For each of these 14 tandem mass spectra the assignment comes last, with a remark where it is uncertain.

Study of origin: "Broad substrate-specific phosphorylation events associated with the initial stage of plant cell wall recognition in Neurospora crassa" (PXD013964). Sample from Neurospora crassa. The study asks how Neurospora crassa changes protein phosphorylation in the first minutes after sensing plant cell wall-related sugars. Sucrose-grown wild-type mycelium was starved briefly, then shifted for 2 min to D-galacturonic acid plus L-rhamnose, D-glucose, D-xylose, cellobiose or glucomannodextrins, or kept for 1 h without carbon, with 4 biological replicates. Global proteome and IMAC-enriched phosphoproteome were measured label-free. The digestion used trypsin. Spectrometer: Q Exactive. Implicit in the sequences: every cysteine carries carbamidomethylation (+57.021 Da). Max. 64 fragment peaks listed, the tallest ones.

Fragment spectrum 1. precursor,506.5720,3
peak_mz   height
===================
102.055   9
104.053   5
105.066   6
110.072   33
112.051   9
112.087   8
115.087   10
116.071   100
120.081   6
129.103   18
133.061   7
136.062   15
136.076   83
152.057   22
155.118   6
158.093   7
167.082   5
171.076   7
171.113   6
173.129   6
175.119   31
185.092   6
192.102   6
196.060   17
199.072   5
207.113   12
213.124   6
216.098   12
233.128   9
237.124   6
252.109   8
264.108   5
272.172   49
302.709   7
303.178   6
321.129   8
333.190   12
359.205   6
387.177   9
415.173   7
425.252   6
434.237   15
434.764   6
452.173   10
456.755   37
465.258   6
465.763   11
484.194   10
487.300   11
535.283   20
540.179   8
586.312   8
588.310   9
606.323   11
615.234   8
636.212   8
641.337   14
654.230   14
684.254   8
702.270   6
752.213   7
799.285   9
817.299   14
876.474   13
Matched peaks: 175.119 is y1 +R | 333.190 is y3 +TG | 434.237 is y4 +T | 535.283 is y5 +T | 606.323 is y6 +A | 158.093 is y1-NH3 | 588.310 is y6-H2O | 425.252 is b4-H2O | 102.055 is Imm-E | 112.087 is Imm-R-NH3
Proposed sequence: KNSIAES[Phospho]TATTTGR selected as M+1 [50%]; or KNS[Phospho]IAESTATTTGR selected as M+1 [20%]; or KNSIAEST[Phospho]ATTTGR selected as M+1 [20%]
Observed mass: 1516.694 Da (M+1 peak)

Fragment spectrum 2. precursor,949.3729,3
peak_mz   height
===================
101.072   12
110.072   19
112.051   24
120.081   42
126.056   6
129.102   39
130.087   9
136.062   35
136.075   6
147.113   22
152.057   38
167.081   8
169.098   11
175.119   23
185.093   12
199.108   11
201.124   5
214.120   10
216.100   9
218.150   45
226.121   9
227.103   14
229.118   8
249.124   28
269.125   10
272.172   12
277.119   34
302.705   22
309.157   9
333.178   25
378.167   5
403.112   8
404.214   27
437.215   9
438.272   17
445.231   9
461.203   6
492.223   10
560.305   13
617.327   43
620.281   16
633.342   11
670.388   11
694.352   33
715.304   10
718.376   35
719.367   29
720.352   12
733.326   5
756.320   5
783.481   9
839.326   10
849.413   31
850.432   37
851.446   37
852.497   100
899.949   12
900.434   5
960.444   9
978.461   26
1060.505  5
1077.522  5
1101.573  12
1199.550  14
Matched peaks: 147.113 is y1 +K | 218.150 is y2 +A | 333.178 is y3 +D | 404.214 is y4 +A | 560.305 is y6 +GV | 617.327 is y7 +G | 718.376 is y8 +T | 849.413 is y9 +M | 978.461 is y10 +E | 1077.522 is y11 +V | 277.119 is b2 +FE | 378.167 is b3 +T | 129.102 is y1-H2O | 130.087 is y1-NH3 | 201.124 is y2-NH3 | 960.444 is y10-H2O | 1060.505 is y11-NH3 | 461.203 is b4-H2O | 249.124 is a2 | 214.120 is int. GGV | 216.100 is int. TGG | 403.112 is int. GDDD | 101.072 is Imm-Q | 120.081 is Imm-F
Proposed sequence: FETTAS[Phospho]NPAS[Phospho]AQGDDDVEMTGGVADAK selected as M+2 [65%]; or FETT[Phospho]ASNPAS[Phospho]AQGDDDVEMTGGVADAK selected as M+2 [20%]; or FETT[Phospho]AS[Phospho]NPASAQGDDDVEMTGGVADAK selected as M+2 [10%]
Observed mass: 2845.097 Da (M+2 peak)

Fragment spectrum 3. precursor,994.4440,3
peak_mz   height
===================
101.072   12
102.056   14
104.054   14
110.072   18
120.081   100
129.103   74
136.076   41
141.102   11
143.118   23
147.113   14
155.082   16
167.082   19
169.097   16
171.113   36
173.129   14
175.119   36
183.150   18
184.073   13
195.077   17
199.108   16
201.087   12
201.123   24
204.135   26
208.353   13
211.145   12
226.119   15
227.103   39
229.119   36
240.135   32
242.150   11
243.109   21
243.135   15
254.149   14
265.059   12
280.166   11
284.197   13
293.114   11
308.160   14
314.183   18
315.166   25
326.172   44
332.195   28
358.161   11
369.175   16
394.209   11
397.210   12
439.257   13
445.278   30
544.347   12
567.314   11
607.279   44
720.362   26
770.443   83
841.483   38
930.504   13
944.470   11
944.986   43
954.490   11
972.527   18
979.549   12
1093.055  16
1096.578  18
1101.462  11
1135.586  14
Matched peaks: 147.113 is y1 +K | 204.135 is y2 +G | 332.195 is y3 +Q | 445.278 is y4 +I | 544.347 is y5 +V | 770.443 is y7 +PE | 841.483 is y8 +A | 972.527 is y9 +M | 1135.586 is y10 +Y | 171.113 is b2 +VA | 284.197 is b3 +I | 129.103 is y1-H2O | 314.183 is y3-H2O | 315.166 is y3-NH3 | 1101.462 is b10-H3PO4 | 143.118 is a2 | 308.160 is int. PEV-H2O | 326.172 is int. PEV | 397.210 is int. APEV | 439.257 is int. PEVI | 567.314 is int. PEVIQ | 101.072 is Imm-Q | 102.056 is Imm-E | 104.054 is Imm-M | 136.076 is Imm-Y
Proposed sequence: VAIES[Phospho]EECNSM[Oxidation]LGTVEYMAPEVIQGK selected as M+1 [75%]; or VAIESEECNSM[Oxidation]LGT[Phospho]VEYMAPEVIQGK selected as M+1 [10%]
Observed mass: 2980.310 Da (M+1 peak)

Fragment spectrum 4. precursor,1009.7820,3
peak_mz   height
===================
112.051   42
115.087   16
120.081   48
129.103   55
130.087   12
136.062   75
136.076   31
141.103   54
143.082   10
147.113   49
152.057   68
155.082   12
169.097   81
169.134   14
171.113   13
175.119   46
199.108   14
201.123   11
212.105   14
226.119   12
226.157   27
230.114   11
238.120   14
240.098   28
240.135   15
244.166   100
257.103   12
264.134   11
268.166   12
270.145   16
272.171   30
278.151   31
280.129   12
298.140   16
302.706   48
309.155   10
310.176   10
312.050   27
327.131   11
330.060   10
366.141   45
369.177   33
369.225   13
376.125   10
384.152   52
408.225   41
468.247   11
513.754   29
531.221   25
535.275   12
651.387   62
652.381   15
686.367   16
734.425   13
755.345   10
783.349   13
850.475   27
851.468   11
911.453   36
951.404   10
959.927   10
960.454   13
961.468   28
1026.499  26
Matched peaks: 147.113 is y1 +K | 244.166 is y2 +P | 651.387 is y7 | 1026.499 is y10 +PPT[Phospho] | 513.754 is y10++ | 169.097 is b2 +AP | 270.145 is b3 +T | 129.103 is y1-H2O | 130.087 is y1-NH3 | 226.157 is y2-H2O | 734.425 is y8-H3PO4 | 141.103 is a2 | 212.105 is int. GPG | 309.155 is int. PGPG | 376.125 is int. PPT[Phospho] | 408.225 is int. PGPGV | 120.081 is Imm-F | 136.076 is Imm-Y
Proposed sequence: APTPNGENGKNQYTFDS[Phospho]VPPT[Phospho]PGPGVPK selected as M+1 [65%]; or APTPNGENGKNQYT[Phospho]FDSVPPT[Phospho]PGPGVPK selected as M+1 [15%]
Observed mass: 3026.324 Da (M+1 peak)

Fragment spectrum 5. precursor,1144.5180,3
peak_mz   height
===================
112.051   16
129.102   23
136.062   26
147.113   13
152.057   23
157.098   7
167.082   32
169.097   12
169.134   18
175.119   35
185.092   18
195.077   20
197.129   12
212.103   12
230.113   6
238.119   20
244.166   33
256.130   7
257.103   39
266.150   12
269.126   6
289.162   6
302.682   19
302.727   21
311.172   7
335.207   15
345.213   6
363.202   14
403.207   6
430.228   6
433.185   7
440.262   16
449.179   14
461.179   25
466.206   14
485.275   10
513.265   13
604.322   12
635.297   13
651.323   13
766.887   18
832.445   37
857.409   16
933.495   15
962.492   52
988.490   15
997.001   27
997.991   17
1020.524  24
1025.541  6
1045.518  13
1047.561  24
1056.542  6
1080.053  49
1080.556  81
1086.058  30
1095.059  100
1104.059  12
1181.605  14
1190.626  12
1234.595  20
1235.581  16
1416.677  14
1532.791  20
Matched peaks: 147.113 is y1 +K | 244.166 is y2 +P | 345.213 is y3 +T | 832.445 is y8 | 933.495 is y9 +T | 1020.524 is y10 +S | 1190.626 is y12 +GL | 1532.791 is y16 | 766.887 is y16++ | 430.228 is b5 | 129.102 is y1-H2O
Proposed sequence: LSSAAGEMQPNGS[Phospho]GAPS[Phospho]PVPSASGLSTPTSTTTPK selected as M+1 [55%]; or LSSAAGEMQPN[Deamidated]GS[Phospho]GAPS[Phospho]PVPSASGLSTPTSTTTPK [15%]; or LSS[Phospho]AAGEMQPNGSGAPS[Phospho]PVPSASGLSTPTSTTTPK selected as M+1 [5%]; or LS[Phospho]SAAGEMQPNGSGAPS[Phospho]PVPSASGLSTPTSTTTPK selected as M+1 [5%]
Observed mass: 3430.532 Da (M+1 peak)

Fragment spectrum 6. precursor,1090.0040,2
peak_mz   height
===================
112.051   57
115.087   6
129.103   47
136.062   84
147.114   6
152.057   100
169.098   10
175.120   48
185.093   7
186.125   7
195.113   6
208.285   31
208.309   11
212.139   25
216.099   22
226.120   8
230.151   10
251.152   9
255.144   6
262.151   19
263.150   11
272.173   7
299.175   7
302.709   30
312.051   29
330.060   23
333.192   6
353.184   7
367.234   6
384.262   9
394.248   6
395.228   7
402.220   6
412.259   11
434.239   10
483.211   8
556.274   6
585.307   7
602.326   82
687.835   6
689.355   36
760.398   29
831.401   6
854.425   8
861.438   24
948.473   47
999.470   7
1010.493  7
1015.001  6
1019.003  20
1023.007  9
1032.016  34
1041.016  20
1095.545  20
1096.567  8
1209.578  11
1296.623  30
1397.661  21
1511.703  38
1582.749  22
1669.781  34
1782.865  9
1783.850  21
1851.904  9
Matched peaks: 175.120 is y1 +R | 262.151 is y2 +S | 333.192 is y3 +A | 434.239 is y4 +T | 602.326 is y6 +PA | 689.355 is y7 +S | 760.398 is y8 +A | 861.438 is y9 +T | 948.473 is y10 +S | 1095.545 is y11 +F | 1209.578 is y12 +N | 1296.623 is y13 +S | 1397.661 is y14 +T | 1511.703 is y15 +N | 1582.749 is y16 +A | 1669.781 is y17 +S | 1782.865 is y18 +I | 230.151 is b2 +KT | 585.307 is y6-NH3 | 1851.904 is y19-H3PO4 | 212.139 is b2-H2O | 299.175 is b3-H3PO4 | 412.259 is b4-H3PO4 | 1041.016 is p-H3PO4++ | 169.098 is int. PA | 185.093 is int. SP | 216.099 is int. NT
Proposed sequence: KTS[Phospho]ISANTSNFSTASPATASR [95%]
Precursor error: -0.9 ppm; Bond coverage: 18 of 20; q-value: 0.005; Observed mass: 2177.993 Da

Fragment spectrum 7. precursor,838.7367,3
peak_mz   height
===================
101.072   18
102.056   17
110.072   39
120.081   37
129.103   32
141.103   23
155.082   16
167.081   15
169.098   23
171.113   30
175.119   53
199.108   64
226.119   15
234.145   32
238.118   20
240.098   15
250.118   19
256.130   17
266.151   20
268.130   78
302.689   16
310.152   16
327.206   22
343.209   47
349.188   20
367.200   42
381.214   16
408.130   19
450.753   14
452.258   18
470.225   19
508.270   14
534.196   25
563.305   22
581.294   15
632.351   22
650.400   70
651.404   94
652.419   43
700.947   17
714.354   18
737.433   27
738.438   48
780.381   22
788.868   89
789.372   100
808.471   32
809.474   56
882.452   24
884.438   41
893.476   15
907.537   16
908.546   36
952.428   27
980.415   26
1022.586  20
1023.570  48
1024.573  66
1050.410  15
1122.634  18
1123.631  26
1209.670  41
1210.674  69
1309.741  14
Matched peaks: 234.145 is y2 +SK | 381.214 is y3 +F | 581.294 is y5 +EA | 780.381 is y7 +QA | 893.476 is y8 +I | 980.415 is b9 | 129.103 is y1-H2O | 714.354 is b7-H3PO4 | 882.452 is b9-H3PO4 | 952.428 is a9 | 101.072 is Imm-Q | 102.056 is Imm-E | 120.081 is Imm-F
Proposed sequence: S[Phospho]SSLNRSPAPGTQQQIQAEAFSK selected as M+2 [50%]; or SSSLNRS[Phospho]PAPGTQQQIQAEAFSK selected as M+2 [15%]; or SS[Phospho]SLNRSPAPGTQQQIQAEAFSK selected as M+2 [10%]; or SSS[Phospho]LNRSPAPGTQQQIQAEAFSK selected as M+2 [10%]
Observed mass: 2513.188 Da (M+2 peak)

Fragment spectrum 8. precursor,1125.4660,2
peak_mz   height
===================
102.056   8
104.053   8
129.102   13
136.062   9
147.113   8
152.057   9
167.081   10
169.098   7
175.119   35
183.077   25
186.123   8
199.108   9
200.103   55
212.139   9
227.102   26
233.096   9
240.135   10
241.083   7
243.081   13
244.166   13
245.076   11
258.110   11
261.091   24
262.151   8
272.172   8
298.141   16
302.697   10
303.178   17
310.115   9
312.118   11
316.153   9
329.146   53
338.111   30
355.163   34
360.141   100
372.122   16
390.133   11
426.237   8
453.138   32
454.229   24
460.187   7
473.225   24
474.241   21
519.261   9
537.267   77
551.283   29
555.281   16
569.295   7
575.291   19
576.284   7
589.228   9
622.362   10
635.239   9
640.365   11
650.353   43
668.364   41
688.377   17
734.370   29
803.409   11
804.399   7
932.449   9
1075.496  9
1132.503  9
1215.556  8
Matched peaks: 175.119 is y1 +R | 303.178 is y3 +GA | 474.241 is y5 +GN | 575.291 is y6 +T | 688.377 is y7 +L | 803.409 is y8 +D | 932.449 is y9 +E | 200.103 is b2 +AQ | 329.146 is b3 +E | 460.187 is b4 +M | 589.228 is b5 +E | 1132.503 is y11-H3PO4 | 183.077 is b2-NH3 | 312.118 is b3-NH3 | 372.122 is int. EME-H2O | 390.133 is int. EME | 102.056 is Imm-E | 104.053 is Imm-M
Proposed sequence: AQEMEIDTTS[Phospho]MEDLTGNGAR selected as M+1 [80%]; or AQEMEIDT[Phospho]TSMEDLTGNGAR selected as M+1 [10%]; or AQEMEIDTT[Phospho]SMEDLTGNGAR selected as M+1 [5%]
Observed mass: 2248.917 Da (M+1 peak)

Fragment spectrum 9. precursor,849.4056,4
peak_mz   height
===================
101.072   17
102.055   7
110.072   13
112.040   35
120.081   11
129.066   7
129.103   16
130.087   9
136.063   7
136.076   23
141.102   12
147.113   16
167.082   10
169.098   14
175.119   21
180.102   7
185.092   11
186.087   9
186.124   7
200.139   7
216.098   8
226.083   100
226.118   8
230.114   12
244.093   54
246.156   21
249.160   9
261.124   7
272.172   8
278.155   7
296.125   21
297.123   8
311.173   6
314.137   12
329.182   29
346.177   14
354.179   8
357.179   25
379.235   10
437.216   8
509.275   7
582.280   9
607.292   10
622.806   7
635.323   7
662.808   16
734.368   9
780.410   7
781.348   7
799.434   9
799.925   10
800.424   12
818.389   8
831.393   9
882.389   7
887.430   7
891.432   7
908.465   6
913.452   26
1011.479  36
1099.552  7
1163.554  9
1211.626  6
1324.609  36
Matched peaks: 147.113 is y1 +K | 278.155 is y2 +M | 607.292 is y6 | 882.389 is y8 +M[Oxidation]Q | 1163.554 is y11 +PAI | 582.280 is y11++ | 329.182 is b3 +QLS | 129.103 is y1-H2O | 130.087 is y1-NH3 | 261.124 is y2-NH3 | 818.389 is y8-CH4SO | 1099.552 is y11-CH4SO | 831.393 is y16-H3PO4++ | 311.173 is b3-H2O | 780.410 is b8-H2O | 908.465 is b9-H2O | 101.072 is a1
Proposed sequence: QLSIGNGQQIPGPGQASQTSLS[Phospho]PAIM[Oxidation]QGGSQMK selected as M+2 [25%]; or QLSIGNGQQIPGPGQASQTS[Phospho]LSPAIM[Oxidation]QGGSQMK selected as M+2 [10%]; or QLSIGNGQQIPGPGQAS[Phospho]QTSLSPAIM[Oxidation]QGGSQMK selected as M+2 [10%]; or QLSIGNGQQIPGPGQASQT[Phospho]SLSPAIM[Oxidation]QGGSQMK selected as M+2 [5%]
Observed mass: 3393.593 Da (M+2 peak)

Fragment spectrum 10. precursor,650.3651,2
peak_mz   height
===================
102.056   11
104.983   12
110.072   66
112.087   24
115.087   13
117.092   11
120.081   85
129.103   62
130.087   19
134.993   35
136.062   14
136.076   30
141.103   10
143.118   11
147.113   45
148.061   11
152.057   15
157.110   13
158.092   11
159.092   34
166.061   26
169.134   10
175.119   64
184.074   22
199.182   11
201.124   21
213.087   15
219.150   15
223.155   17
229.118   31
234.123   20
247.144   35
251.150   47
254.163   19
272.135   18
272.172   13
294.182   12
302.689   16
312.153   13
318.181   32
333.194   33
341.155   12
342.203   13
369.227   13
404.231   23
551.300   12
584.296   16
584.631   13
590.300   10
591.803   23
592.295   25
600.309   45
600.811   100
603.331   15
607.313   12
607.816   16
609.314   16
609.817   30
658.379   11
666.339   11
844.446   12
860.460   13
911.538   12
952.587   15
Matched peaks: 147.113 is y1 +K | 658.379 is y6 | 844.446 is y8 +DA | 229.118 is b2 +ID | 342.203 is b3 +L | 129.103 is y1-H2O | 130.087 is y1-NH3 | 201.124 is a2
Proposed sequence: IDLLDAPDVVTK selected as M+1 [70%]
Observed mass: 1298.716 Da (M+1 peak)

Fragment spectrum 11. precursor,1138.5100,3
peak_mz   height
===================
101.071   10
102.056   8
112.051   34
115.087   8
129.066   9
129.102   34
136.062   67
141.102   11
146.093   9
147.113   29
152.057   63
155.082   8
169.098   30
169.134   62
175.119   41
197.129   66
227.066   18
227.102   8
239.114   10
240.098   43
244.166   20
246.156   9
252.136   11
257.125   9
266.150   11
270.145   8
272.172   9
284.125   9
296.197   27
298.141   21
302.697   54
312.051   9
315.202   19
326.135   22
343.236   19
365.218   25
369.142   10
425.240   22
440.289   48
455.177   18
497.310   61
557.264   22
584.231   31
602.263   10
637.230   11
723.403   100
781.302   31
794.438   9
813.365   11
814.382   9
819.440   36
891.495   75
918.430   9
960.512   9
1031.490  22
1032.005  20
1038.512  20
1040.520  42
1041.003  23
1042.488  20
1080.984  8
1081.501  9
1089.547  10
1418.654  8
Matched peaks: 147.113 is y1 +K | 343.236 is y3 +PV | 440.289 is y4 +P | 497.310 is y5 +G | 723.403 is y7 +PE | 794.438 is y8 +A | 891.495 is y9 +P | 1041.003 is y20++ | 257.125 is b2 +QQ | 602.263 is b11++ | 129.102 is y1-H2O | 960.512 is y10-H2O | 1089.547 is y11-H2O | 1032.005 is y20-H2O++ | 239.114 is b2-H2O | 240.098 is b2-NH3 | 369.142 is b3-NH3 | 584.231 is b5-H2O | 101.071 is a1 | 252.136 is int. GPP | 266.150 is int. PAP | 284.125 is int. PEG | 296.197 is int. PVV | 298.141 is int. APE | 365.218 is int. PAPV | 425.240 is int. PVVE | 102.056 is Imm-E
Proposed sequence: QQETN[Deamidated]GEKAESET[Phospho]PAPVVEAEESPAPEGPPVK selected as M+1 [65%]; or QQETNGEKAESETPAPVVEAEES[Phospho]PAPEGPPVK selected as M+2 [25%]
Observed mass: 3412.508 Da (M+1 peak)

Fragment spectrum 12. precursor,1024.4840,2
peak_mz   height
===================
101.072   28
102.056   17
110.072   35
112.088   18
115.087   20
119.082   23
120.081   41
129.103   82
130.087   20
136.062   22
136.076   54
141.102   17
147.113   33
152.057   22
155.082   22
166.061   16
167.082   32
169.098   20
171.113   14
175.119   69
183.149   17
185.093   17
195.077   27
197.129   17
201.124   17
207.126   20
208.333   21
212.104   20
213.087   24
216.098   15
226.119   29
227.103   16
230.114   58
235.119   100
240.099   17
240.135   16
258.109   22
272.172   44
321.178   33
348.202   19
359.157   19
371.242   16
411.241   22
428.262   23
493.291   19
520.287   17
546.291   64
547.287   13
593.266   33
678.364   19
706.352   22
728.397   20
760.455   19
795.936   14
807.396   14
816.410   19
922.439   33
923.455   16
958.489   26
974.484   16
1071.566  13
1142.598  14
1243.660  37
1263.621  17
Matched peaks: 147.113 is y1 +K | 321.178 is y3 +SS | 546.291 is y5 +PQ | 230.114 is b2 +TQ | 359.157 is b3 +E | 593.266 is b5 +PH | 706.352 is b6 +I | 807.396 is b7 +T | 129.103 is y1-H2O | 130.087 is y1-NH3 | 728.397 is y7-H3PO4 | 958.489 is y9-H3PO4 | 1071.566 is y10-H3PO4 | 1142.598 is y11-H3PO4 | 1243.660 is y12-H3PO4 | 795.936 is y15-H3PO4++ | 212.104 is b2-H2O | 213.087 is b2-NH3 | 348.202 is int. PHI | 520.287 is int. PHITA | 101.072 is Imm-Q | 102.056 is Imm-E | 110.072 is Imm-H
Proposed sequence: TQEPHITAITELS[Phospho]PQSSK selected as M+1 [90%]
Bond coverage: 8 of 17; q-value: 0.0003; Observed mass: 2046.953 Da (M+1 peak)

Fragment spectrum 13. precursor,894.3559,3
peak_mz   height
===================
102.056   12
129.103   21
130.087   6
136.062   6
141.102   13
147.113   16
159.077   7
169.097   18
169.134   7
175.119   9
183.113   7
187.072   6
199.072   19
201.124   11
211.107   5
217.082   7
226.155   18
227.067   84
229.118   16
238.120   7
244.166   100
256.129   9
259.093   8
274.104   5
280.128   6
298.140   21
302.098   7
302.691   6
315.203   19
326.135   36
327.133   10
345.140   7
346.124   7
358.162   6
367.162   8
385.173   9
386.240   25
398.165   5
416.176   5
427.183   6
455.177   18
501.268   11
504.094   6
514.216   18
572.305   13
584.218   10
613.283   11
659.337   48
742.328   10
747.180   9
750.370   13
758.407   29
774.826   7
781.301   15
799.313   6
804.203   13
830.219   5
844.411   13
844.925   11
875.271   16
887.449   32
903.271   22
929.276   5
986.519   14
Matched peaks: 147.113 is y1 +K | 244.166 is y2 +P | 315.203 is y3 +A | 386.240 is y4 +A | 501.268 is y5 +D | 572.305 is y6 +A | 659.337 is y7 +S | 758.407 is y8 +V | 887.449 is y9 +E | 986.519 is y10 +V | 750.370 is y15++ | 129.103 is y1-H2O | 130.087 is y1-NH3 | 226.155 is y2-H2O | 238.120 is int. PAS-H2O | 256.129 is int. PAS | 274.104 is int. SAD | 345.140 is int. SADA | 346.124 is int. SEE | 358.162 is int. VEE | 385.173 is int. PASE | 514.216 is int. PASEE | 613.283 is int. PASEEV | 102.056 is Imm-E
Proposed sequence: M[Oxidation]S[Phospho]DVEENT[Phospho]VPASEEVEVSADAAPK selected as M+1 [50%]; or M[Oxidation]S[Phospho]DVEEN[Deamidated]T[Phospho]VPASEEVEVSADAAPK [35%]
Observed mass: 2680.046 Da (M+1 peak)

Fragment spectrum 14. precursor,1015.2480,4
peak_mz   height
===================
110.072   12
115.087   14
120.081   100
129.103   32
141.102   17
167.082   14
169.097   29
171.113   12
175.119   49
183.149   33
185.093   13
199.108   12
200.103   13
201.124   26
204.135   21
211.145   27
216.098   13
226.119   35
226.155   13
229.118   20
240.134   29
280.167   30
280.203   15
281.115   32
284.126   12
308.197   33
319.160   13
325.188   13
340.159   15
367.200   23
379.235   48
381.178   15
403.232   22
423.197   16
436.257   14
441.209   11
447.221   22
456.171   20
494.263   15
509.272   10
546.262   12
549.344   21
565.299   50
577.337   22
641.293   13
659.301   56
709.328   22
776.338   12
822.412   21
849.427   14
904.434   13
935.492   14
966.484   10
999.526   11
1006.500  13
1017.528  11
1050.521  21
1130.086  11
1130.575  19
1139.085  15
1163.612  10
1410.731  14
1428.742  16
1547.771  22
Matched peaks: 175.119 is y1 +R | 403.232 is y3 +LD | 776.338 is y6 +EED | 904.434 is y7 +K | 1017.528 is y8 +I | 509.272 is y8++ | 1428.742 is y13 | 1139.085 is y21++ | 284.126 is b3 +ADP | 381.178 is b4 +P | 494.263 is b5 +I | 565.299 is b6 +A | 999.526 is y8-H2O | 1410.731 is y13-H2O | 1130.086 is y21-H2O++ | 1130.575 is y21-NH3++ | 308.197 is int. PPI | 325.188 is int. PLN | 367.200 is int. APTP | 379.235 is int. PPIA | 441.209 is int. TPQN | 577.337 is int. PPIAPT | 110.072 is Imm-H
Proposed sequence: ADPPIAPTPQNT[Phospho]PLNTAPISSHAQQPGVASIKEEDLDR selected as M+2 [45%]; or ADPPIAPT[Phospho]PQNTPLNTAPISSHAQQPGVASIKEEDLDR selected as M+2 [25%]; or ADPPIAPTPQNTPLNT[Phospho]APISSHAQQPGVASIKEEDLDR selected as M+2 [5%]
Observed mass: 4056.963 Da (M+2 peak)